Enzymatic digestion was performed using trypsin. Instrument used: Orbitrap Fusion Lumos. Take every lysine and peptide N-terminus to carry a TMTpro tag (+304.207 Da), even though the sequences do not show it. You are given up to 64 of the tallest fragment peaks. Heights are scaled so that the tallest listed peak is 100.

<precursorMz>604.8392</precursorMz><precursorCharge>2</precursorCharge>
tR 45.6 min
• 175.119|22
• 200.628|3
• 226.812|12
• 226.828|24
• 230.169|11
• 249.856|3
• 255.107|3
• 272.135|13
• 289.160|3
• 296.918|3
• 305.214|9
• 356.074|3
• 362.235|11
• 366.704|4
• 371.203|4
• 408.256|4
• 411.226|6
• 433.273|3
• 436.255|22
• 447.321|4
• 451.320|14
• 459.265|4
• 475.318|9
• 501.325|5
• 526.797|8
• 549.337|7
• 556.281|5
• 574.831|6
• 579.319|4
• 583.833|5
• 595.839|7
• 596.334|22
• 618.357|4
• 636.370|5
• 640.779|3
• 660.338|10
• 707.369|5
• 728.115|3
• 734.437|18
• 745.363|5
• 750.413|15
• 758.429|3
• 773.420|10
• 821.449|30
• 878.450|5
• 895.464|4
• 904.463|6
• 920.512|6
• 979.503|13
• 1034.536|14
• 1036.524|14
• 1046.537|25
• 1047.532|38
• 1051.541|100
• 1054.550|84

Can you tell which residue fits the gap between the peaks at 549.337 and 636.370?
The residue mass of serine (S) is 87.032, which matches the gap of 87.033.

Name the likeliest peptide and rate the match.
MISNAVNR - 0.99

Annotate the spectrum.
{"y1": 175.119, "y2-NH3": 272.135, "y2": 289.160, "whole tag": 305.214, "y3-NH3": 371.203, "a1": 408.256, "b1": 436.255, "y4": 459.265, "b2": 549.337, "y5-NH3": 556.281, "parent-H2O 2+": 595.839, "parent-NH3 2+": 596.334, "b3-H2O": 618.357, "b3": 636.370, "y6": 660.338, "b4": 750.413, "y7": 773.420, "b5": 821.449, "b6": 920.512}

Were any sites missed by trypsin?
Missed cleavages: none.

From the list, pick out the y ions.
y1, y2, y4, y6 and y7.

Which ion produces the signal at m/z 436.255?
Peak m/z 436.255 -> b1: the first residue (M), charge 1+.